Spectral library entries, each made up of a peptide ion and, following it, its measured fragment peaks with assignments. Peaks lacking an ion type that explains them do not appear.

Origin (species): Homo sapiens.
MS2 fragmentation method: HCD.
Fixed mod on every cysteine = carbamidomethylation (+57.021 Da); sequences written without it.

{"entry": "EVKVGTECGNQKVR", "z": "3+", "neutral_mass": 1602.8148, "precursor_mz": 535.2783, "masses": [102.055, 133.043, 175.118, 201.123, 228.171, 229.118, 274.188, 339.200, 402.279, 431.220, 438.269, 456.283, 459.239, 492.263, 495.742, 529.273, 530.338, 546.263, 565.767, 566.265, 574.776, 615.297, 615.798, 624.310, 644.387, 679.848, 684.380, 688.357, 701.402, 861.429, 990.465, 1148.544], "heights": [0.069, 0.097, 0.088, 0.345, 0.043, 0.039, 0.088, 0.039, 0.070, 0.157, 0.155, 0.092, 0.323, 0.051, 0.075, 1.000, 0.094, 0.105, 0.100, 0.111, 0.897, 0.040, 0.084, 0.616, 0.043, 0.062, 0.054, 0.483, 0.229, 0.139, 0.042, 0.087], "annotation": ["a1", "Imm-C(cam)", "y1", "a2", "internal-VK", "b2", "y2", "b3-18", "y3", "y7^2+", "b4-18", "b4", "y12^3+", "y13^3+", "y8^2+", "p-18^3+", "y4", "y9^2+", "y10-18^2+", "y10-17^2+", "y10^2+", "y11-18^2+", "y11-17^2+", "y11^2+", "y5", "y12-17^2+", "y6-17", "y12^2+", "y6", "y7", "y8", "y10"]}
Conf.: confident, 99%

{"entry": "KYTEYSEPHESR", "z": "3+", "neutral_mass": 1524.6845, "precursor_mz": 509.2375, "masses": [110.071, 136.076, 175.119, 203.103, 231.098, 237.123, 262.152, 264.630, 265.118, 313.156, 376.150, 391.195, 394.161, 503.226, 503.561, 528.253, 617.773, 625.308, 754.345, 841.379, 901.389, 1004.440, 1133.492], "heights": [0.201, 0.404, 0.207, 0.086, 0.208, 0.078, 0.192, 0.094, 0.085, 0.610, 0.091, 0.284, 0.078, 0.105, 0.176, 0.243, 0.100, 1.000, 0.198, 0.387, 0.170, 0.235, 0.080], "annotation": ["Imm-H", "Imm-Y", "y1", "internal-TE-28", "internal-TE", "internal-YT-28", "y2", "y4^2+", "internal-YT", "y5^2+", "internal-YTE-18", "y3", "internal-YTE", "p-18^3+", "p-17^3+", "y4", "y10^2+", "y5", "y6", "y7", "b7", "y8", "y9"]}
Conf.: confident, 99%

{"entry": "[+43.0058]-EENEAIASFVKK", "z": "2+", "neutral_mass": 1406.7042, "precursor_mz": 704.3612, "masses": [102.055, 120.081, 129.102, 130.087, 145.061, 147.113, 173.056, 275.208, 545.182, 608.374, 679.409, 792.493, 863.525], "heights": [0.393, 0.532, 1.000, 0.194, 0.382, 0.337, 0.530, 0.191, 0.133, 0.063, 0.160, 0.149, 0.189], "annotation": ["Imm-E", "Imm-F", "y1-18", "y1-17", "a1", "y1", "b1", "y2", "b4", "y5", "y6", "y7", "y8"]}
Conf.: confident, 99%

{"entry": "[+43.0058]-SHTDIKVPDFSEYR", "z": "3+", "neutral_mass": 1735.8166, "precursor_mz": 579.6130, "masses": [136.076, 175.119, 185.092, 213.087, 242.186, 250.093, 268.104, 321.155, 338.182, 354.141, 369.152, 457.205, 466.168, 467.223, 484.178, 536.245, 554.256, 569.264, 597.262, 701.324, 816.351, 896.379, 913.404, 1012.471], "heights": [0.046, 0.087, 0.075, 0.164, 0.057, 0.087, 0.088, 0.058, 0.218, 0.049, 0.068, 0.278, 0.089, 0.057, 0.415, 0.041, 0.218, 0.056, 0.210, 0.572, 0.401, 0.043, 1.000, 0.102], "annotation": ["Imm-Y", "y1", "internal-PD-28", "internal-PD", "internal-IK", "b2-18", "b2", "y2-17", "y2", "internal-HTD", "b3", "y7^2+", "b4-18", "y3", "b4", "y4-18", "y4", "a5", "b5", "y5", "y6", "y7-17", "y7", "y8"]}
Conf.: confident, 99%

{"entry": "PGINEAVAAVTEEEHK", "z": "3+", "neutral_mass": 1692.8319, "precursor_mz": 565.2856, "masses": [110.072, 129.103, 147.113, 155.082, 244.094, 266.161, 268.166, 284.173, 315.131, 382.210, 386.679, 395.205, 396.153, 414.201, 436.212, 511.250, 542.261, 582.292, 671.301, 681.359, 752.394, 754.336, 772.347, 823.430, 871.420, 922.496, 942.461, 1013.500], "heights": [0.294, 0.301, 0.177, 0.260, 0.102, 0.164, 0.067, 0.409, 0.258, 0.235, 0.112, 0.084, 0.072, 0.083, 0.078, 0.347, 0.216, 0.569, 0.379, 0.394, 0.405, 0.090, 1.000, 0.332, 0.482, 0.077, 0.236, 0.330], "annotation": ["Imm-H", "y1-18", "y1", "b2", "internal-NE", "y2-18", "b3", "y2", "internal-NEA", "b4", "y6^2+", "y3-18", "internal-EEH", "internal-GINE", "y7^2+", "b5", "y4", "b6", "y5", "b7", "b8", "y6-18", "y6", "b9", "y7", "b10", "y8", "y9"]}
Conf.: confident, 99%